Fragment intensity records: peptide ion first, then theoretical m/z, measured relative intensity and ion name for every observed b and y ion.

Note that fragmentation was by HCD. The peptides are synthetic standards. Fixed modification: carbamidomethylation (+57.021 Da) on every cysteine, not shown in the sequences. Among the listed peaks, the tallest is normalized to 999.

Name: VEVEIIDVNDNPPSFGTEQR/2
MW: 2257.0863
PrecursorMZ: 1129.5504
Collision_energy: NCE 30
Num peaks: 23
175.119 63 y1+
229.118 395 b2+
303.178 116 y2+
328.187 171 b3+
432.220 31 y3+
457.229 371 b4+
533.268 31 y4+
570.313 273 b5+
590.289 214 y5+
683.397 60 b6+
737.358 106 y6+
798.424 100 b7+
824.390 49 y7+
897.493 31 b8+
921.442 227 y8+
1018.495 999 y9+
1132.538 304 y10+
1247.565 105 y11+
1361.608 278 y12+
1460.676 98 y13+
1575.703 155 y14+
1688.787 67 y15+
1801.871 8 y16+

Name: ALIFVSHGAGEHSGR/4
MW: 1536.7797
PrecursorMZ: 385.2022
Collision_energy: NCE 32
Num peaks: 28
175.119 74 y1+
185.128 259 b2+
228.619 122 y4++
232.140 73 y2+
293.141 12 y5++
298.213 13 b3+
303.142 150 y9+++
319.172 295 y3+
321.651 53 y6++
332.153 140 y10+++
357.170 48 y7++
365.176 67 y11+++
385.681 249 y8++
414.199 68 y12+++
451.893 4 y13+++
454.210 802 y9++
456.231 256 y4+
497.726 582 y10++
547.260 171 y11++
585.274 45 y5+
620.794 156 y12++
642.295 228 y6+
677.337 5 y13++
713.333 197 y7+
770.354 999 y8+
907.413 65 y9+
994.445 90 y10+
1093.513 4 y11+

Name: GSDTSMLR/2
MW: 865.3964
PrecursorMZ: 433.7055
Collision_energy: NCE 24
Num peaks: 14
145.061 403 b2+
175.119 146 y1+
260.088 101 b3+
288.203 142 y2+
304.165 31 y5++
361.135 164 b4+
361.679 49 y6++
405.195 15 y7++
419.243 288 y3+
448.167 19 b5+
506.276 922 y4+
579.208 6 b6+
607.323 763 y5+
722.350 999 y6+

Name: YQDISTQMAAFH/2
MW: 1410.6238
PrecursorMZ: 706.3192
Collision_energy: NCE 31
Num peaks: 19
156.077 401 y1+
292.129 722 b2+
303.145 329 y2+
374.182 279 y3+
407.156 999 b3+
445.219 237 y4+
520.240 55 b4+
576.260 202 y5+
607.272 27 b5+
624.788 13 y11++
704.318 86 y6+
708.320 6 b6+
805.366 206 y7+
836.378 11 b7+
892.398 570 y8+
967.419 6 b8+
1005.482 173 y9+
1120.509 523 y10+
1248.568 10 y11+

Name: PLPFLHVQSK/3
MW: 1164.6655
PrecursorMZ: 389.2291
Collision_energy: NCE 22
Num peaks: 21
147.113 10 y1+
211.144 156 b2+
231.140 1 y4++
234.145 24 y2+
299.669 24 y5++
308.197 1 b3+
353.208 14 b6++
356.211 14 y6++
362.203 19 y3+
402.742 1 b7++
429.745 33 y7++
455.265 11 b4+
461.272 66 y4+
466.771 3 b8++
478.272 999 y8++
510.287 1 b9++
534.814 80 y9++
568.349 7 b5+
598.331 66 y5+
711.415 75 y6+
858.483 37 y7+